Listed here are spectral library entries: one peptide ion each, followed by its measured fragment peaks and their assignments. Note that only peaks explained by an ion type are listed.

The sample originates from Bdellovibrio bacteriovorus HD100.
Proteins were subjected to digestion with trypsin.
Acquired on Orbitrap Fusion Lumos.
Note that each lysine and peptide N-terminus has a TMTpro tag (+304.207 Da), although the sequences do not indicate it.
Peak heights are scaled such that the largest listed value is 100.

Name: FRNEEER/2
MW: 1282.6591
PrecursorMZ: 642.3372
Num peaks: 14
175.119 30 y1
304.162 33 y2
433.203 10 y3
452.285 5 b1
490.756 3 b5(2+)
555.279 6 b6(2+)
633.332 12 precursor-H2O(2+)
633.823 100 precursor-NH3(2+)
676.288 8 y5
823.468 6 a4
851.469 7 b4
952.520 10 a5
963.489 6 b5-NH3
980.516 25 b5
Estimated confidence: 0.95

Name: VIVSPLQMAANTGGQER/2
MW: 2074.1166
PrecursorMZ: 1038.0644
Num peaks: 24
305.213 18 tag ion
376.286 29 a1
404.282 100 b1
489.368 7 a2
517.365 58 b2
546.263 9 y5
588.437 7 a3
616.433 49 b3
647.310 9 y6
703.467 41 b4
761.352 6 y7
832.393 10 y8
903.428 14 y9
913.603 9 b6
1029.057 9 precursor-H2O(2+)
1034.469 12 y10
1041.660 6 b7
1162.525 8 y11
1172.703 6 b8
1275.606 7 y12
1372.659 56 y13
1459.695 72 y14
1558.764 43 y15
1671.845 57 y16
Estimated confidence: 0.99